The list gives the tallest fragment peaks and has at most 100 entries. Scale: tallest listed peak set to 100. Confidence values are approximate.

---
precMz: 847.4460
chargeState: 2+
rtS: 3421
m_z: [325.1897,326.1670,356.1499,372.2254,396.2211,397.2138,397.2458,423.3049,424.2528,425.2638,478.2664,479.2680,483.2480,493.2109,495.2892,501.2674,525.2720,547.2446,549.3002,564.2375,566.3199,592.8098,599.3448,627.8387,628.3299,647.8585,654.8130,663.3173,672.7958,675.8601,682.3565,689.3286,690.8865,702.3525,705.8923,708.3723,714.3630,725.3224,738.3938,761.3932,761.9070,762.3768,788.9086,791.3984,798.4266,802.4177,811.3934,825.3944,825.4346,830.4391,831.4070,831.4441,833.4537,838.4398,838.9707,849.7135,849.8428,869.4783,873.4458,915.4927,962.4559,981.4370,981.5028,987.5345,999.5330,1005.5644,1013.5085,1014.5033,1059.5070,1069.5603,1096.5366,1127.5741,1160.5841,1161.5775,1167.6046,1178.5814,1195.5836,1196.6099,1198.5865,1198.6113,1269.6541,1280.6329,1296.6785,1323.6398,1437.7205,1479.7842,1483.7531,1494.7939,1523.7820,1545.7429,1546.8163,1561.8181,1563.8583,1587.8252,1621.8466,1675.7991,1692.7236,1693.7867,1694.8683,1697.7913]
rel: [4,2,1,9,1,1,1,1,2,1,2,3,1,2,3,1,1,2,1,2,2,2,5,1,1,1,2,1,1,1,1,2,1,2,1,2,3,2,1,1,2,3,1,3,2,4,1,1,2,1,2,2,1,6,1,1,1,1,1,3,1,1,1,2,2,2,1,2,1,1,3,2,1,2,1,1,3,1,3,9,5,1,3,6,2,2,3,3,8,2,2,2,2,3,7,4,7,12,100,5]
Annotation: y3 = 372.2254, b4-NH3 = 483.2480, b5 = 599.3448, y5 = 682.3565, y6 = 811.3934, precursor-H2O^2 = 838.4398, y8 = 981.5028, y11 = 1323.6398
Candidate: KELEVNGIEFYPQK
Chance of being right: 90%
Alternatives: -
Precursor mass error: +3.0 ppm; Matched intensity: 9%; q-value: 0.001; Protein: Neuronal-specific septin-3 (SEPTIN3, Q9UH03); Measured neutral mass: 1692.877 Da; Order not fixed by the main ion series: K1-L3, E4-V5, G7-I8, F10-Y11, P12-K14

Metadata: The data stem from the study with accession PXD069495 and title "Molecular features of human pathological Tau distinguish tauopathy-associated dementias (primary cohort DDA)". Derived from Homo sapiens. Sample details: material: cerebral cortex; clinical group: chronic traumatic encephalopathy; extract: sarkosyl-insoluble fraction. The protein sample was treated with trypsin for digestion. What were the spectra measured on? timsTOF Pro.